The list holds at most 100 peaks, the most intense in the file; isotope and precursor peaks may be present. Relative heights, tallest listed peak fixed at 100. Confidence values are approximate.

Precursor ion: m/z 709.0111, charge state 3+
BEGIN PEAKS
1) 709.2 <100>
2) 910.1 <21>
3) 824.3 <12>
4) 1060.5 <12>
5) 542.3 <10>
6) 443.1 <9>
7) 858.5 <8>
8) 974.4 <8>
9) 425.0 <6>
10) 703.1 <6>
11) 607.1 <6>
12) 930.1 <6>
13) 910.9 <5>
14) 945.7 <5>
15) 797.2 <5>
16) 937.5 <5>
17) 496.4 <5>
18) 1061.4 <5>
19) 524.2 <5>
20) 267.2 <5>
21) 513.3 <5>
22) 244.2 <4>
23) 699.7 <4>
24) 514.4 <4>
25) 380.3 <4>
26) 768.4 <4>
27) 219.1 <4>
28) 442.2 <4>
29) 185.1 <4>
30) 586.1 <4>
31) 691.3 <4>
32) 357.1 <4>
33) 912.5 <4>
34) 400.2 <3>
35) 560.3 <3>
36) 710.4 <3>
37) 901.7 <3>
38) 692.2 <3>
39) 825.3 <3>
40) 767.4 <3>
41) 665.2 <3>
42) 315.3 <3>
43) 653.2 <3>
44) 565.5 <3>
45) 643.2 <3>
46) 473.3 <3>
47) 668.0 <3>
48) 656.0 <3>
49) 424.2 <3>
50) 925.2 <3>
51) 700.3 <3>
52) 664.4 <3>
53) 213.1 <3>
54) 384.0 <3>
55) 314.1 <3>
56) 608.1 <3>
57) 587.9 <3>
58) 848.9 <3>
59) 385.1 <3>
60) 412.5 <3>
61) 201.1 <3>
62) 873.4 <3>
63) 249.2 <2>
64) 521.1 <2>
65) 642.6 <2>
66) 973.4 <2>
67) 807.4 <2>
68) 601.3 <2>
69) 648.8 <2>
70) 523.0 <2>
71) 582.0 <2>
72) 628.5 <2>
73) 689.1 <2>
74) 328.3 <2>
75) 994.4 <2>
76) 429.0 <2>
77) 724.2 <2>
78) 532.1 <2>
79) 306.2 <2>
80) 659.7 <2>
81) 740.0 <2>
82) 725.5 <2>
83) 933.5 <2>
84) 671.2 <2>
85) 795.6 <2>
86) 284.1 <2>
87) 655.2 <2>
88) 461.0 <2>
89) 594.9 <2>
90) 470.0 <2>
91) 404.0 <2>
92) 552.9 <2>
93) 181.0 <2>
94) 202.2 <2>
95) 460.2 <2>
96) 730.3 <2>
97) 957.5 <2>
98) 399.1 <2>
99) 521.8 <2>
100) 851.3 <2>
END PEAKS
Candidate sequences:
1. HEIANSDGLQDSSEELPRK	99%
Formula: C87H141N27O35
Theoretical neutral mass: 2124.0083 Da
Explained intensity: 16%
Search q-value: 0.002
Protein match: Nibrin (Nbn, Q9R207)
Location: 633-651
Observed mass: 2124.011 Da
Order not fixed by the main ion series: H1-E2, A4-D7, D11-S12, S13-E15, L16-K19
Fragment ions:
267.2	b2
380.3	b3
496.4	y4-NH3
513.3	y4
594.9	y10++
767.4	b7
824.3	b8
825.3	b8 isotope
858.5	y7
930.1	y17++
937.5	b9
1060.5	y9
1061.4	y9 isotope

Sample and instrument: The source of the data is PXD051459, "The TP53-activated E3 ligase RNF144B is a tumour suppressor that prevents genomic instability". Species of origin: Mus musculus. Recorded for this sample: material: oncogene-expressing (E1A, HRas G12V) mouse embryonic fibroblasts; genotype: Rnf144b knockdown (shRNA); medium: DMEM with 10% FBS. Digestion: trypsin. Recorded with HCD fragmentation (instrument: Orbitrap Eclipse). Fragment m/z values are accurate only to about 0.5.